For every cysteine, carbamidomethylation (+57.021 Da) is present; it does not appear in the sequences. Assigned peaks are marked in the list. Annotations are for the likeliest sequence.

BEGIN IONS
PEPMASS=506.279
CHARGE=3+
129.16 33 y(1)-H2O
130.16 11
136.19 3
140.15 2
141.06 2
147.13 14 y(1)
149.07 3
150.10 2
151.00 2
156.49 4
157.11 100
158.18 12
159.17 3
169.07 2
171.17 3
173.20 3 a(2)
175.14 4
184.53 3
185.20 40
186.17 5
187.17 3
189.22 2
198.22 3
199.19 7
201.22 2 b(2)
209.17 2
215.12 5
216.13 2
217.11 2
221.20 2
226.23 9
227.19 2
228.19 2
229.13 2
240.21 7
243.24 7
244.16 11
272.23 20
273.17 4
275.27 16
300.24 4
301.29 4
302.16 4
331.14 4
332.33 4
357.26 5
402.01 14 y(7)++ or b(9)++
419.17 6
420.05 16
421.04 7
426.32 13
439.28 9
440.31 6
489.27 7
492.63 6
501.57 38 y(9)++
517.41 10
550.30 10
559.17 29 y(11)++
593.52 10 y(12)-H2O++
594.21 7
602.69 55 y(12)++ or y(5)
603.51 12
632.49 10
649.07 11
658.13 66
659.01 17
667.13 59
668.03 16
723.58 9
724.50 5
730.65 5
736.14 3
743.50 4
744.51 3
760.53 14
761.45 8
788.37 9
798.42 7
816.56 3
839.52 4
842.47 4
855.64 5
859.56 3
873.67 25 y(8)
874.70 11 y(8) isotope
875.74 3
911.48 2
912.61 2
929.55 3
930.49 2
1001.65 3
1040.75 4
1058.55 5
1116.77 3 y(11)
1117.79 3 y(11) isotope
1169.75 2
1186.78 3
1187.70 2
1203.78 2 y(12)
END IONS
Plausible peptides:
- EALSGGEASLVEKVK, probability 0.80
- VM[+15.9949]PTPTNQFKIPK, probability 0.10
Observed mass: 1515.815 Da

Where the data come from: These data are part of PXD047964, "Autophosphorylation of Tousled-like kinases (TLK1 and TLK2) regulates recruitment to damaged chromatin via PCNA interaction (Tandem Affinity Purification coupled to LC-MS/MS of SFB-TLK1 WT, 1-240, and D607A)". Sample: Homo sapiens. Recorded for this sample: strain: HEK293T; material: cells; treatment: tandem affinity purification with SFB-TLK1 bait; extract: streptavidin and S-protein affinity purified complexes. Digestion: trypsin. Analysis was carried out on Orbitrap Fusion Lumos. Fragment tolerance: 0.5 m/z.